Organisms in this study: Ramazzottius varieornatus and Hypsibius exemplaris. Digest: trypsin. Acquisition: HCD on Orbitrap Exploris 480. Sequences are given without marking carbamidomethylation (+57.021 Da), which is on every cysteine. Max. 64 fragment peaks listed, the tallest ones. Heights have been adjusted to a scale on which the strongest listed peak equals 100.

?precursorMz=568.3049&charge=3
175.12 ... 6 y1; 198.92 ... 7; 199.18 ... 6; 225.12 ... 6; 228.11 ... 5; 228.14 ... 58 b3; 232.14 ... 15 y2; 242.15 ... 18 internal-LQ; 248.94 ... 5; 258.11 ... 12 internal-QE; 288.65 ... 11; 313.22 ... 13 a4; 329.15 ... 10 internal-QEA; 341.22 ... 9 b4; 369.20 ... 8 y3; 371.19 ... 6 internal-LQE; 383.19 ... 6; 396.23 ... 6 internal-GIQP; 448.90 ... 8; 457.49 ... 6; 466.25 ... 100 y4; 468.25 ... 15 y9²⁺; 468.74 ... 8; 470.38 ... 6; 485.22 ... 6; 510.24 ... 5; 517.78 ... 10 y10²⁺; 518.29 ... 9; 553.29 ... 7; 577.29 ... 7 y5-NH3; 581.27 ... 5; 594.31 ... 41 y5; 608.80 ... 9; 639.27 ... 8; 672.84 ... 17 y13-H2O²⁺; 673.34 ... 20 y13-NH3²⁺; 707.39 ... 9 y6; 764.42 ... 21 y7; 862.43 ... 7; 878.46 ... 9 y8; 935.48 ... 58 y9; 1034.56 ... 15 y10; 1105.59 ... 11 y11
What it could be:
  GGLLQEAVGNGIQPHGR 99%
Elemental formula: C72H119N25O23
Precursor mass error: +1.1 ppm
Intensity explained: 79%
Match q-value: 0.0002
From protein: Uncharacterized protein (RvY_02256-1, A0A1D1UMV7)
Species: Ramazzottius varieornatus
Residues whose order the peaks leave open: G1-L3, Q5-E6